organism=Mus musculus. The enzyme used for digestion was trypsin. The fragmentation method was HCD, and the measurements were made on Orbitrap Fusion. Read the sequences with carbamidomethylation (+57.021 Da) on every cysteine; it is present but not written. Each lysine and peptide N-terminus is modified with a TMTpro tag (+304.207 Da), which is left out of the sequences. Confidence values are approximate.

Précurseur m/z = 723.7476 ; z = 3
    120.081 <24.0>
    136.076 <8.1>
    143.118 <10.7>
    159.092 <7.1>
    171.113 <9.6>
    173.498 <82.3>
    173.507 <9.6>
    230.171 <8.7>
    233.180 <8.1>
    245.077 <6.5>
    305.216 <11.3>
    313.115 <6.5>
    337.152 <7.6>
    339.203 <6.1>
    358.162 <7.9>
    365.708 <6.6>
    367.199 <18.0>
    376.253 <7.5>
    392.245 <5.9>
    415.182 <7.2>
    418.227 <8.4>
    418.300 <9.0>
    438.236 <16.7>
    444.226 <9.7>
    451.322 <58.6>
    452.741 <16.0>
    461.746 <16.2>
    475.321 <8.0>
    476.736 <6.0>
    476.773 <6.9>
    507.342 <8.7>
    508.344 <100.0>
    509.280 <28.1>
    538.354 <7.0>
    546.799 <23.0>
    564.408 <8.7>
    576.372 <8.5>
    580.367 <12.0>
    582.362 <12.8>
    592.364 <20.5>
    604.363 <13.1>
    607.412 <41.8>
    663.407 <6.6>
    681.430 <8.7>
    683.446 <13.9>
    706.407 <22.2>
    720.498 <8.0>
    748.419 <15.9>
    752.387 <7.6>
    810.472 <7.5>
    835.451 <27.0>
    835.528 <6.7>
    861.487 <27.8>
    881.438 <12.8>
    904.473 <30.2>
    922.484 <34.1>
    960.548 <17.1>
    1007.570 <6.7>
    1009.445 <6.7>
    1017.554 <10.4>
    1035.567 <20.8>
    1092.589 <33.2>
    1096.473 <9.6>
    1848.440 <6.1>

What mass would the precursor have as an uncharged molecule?
It is 2168.221 Da, since (m/z − 1.00728) × 3 gives that value.

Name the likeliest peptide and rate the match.
SSLNESLGLEDLVGK
ID confidence: secure
Runners-up: none found

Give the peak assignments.
508.34	y(2)+
451.32	y(1)+
607.41	y(3)+
922.48	b(6)+
1092.59	b(8)+
904.47	b(6)-H2O+
835.45	b(5)+
706.41	b(4)+
1035.57	b(7)+
592.36	b(3)+
305.22	tag ion
143.12	int. LG-CO
1017.55	b(7)-H2O+
171.11	int. LG
720.50	y(4)+
358.16	int. LED
415.18	int. GLED
835.53	y(5)+
1007.57	a(7)+
245.08	int. ED
392.25	b(1)+

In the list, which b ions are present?
b1, b3, b4, b5, b6, b7 and b8.